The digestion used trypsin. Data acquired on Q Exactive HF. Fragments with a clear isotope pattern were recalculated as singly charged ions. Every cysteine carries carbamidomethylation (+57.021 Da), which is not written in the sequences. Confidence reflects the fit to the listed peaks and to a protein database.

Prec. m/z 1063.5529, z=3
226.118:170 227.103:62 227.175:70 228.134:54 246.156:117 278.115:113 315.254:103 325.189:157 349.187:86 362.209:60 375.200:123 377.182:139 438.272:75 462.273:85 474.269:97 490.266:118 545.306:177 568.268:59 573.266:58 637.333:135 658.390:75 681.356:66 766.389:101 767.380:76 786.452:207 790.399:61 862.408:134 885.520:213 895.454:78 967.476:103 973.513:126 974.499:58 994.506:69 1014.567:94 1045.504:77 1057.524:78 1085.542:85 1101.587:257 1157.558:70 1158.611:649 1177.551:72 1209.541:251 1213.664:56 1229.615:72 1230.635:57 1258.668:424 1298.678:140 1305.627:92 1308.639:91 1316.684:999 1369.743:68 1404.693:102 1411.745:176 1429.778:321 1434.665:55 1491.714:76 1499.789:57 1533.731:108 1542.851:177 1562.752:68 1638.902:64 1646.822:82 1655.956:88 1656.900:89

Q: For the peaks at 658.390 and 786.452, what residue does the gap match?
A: Measured gap 128.062 versus residue mass 128.059: a match to glutamine (Q).

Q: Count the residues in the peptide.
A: 31 residues in total.

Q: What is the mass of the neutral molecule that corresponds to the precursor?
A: Mass (neutral) 3187.637 Da, computed as (m/z − 1.00728) × 3.

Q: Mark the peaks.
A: y2 at 246.16; y3 at 375.20; y4 at 474.27; y5 at 545.31; y6 at 658.39; y7 at 786.45; y8 at 885.52; y9 at 1014.57; y10 at 1101.59; y11 at 1158.61; y13 at 1316.68; y14 at 1429.78; y15 at 1542.85; y16 at 1655.96; b3 at 278.12; b4 at 377.18; b5 at 490.27; b6 at 637.33; b7 at 766.39; b12 at 1209.54; b14 at 1434.67; b15 at 1533.73; b16 at 1646.82; y13-H2O at 1298.68; y14-H2O at 1411.75; y16-NH3 at 1638.90; a4 at 349.19; a5 at 462.27; int PQ at 226.12; int EP at 227.10; int IL at 227.18; int QV at 228.13; int PQV at 325.19; int PQVI at 438.27

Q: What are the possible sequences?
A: GGYVLFEAEGGEPQVILIGTGSEVQLAVEAR
Confidence: 99%
Lower-ranked matches: none

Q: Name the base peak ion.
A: The annotation at m/z 1316.684 is y13, which stands for the last 13 residues (GTGSEVQLAVEAR), charge 1+.

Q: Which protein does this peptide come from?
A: Transketolase (tkt, A0ABY3Z9W4), residues 562 to 592.

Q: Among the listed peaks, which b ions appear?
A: b3, b4, b5, b6, b7, b12, b14, b15 and b16.